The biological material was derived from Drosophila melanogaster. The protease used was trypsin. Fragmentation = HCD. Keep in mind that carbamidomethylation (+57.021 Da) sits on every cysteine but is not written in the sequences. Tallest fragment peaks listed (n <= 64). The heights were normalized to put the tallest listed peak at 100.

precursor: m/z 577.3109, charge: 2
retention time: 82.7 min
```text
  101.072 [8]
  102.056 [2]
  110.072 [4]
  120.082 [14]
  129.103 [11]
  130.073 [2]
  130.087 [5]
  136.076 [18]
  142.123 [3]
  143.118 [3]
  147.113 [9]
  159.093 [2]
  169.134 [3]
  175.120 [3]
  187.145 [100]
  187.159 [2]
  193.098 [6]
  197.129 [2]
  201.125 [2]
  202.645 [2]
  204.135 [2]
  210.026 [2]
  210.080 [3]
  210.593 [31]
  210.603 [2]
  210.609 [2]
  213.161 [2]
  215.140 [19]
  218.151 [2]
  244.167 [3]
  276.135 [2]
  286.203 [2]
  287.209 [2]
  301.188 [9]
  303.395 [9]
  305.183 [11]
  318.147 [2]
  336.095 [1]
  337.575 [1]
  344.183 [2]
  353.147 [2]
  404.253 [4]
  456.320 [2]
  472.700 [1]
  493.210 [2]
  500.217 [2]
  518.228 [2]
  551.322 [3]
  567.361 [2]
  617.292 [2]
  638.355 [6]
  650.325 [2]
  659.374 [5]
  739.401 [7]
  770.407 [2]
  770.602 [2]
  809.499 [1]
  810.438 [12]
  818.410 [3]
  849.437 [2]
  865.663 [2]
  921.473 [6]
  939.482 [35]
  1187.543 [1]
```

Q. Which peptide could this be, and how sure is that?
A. {"TIEATSFVSAK": 0.99}

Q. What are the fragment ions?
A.
- 187.145: a2
- 939.482: y9
- 215.140: b2
- 120.082: imm. F
- 810.438: y8
- 129.103: y1-H2O
- 305.183: y3
- 147.113: y1
- 739.401: y7
- 921.473: y9-H2O
- 638.355: y6
- 130.087: y1-NH3
- 404.253: y4
- 551.322: y5
- 197.129: b2-H2O
- 102.056: imm. E
- 344.183: b3
- 849.437: b8
- 218.151: y2
- 201.125: y2-NH3

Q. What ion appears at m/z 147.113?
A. Identity of m/z 147.113: y1 - the last residue (K), charge 1+.

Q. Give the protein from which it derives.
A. hydroxymethylglutaryl-CoA lyase (Hmgcl, Q9VM58), residues 63 to 73; it is shared, with other genes numbering 1.

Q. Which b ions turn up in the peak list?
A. b2, b3 and b8.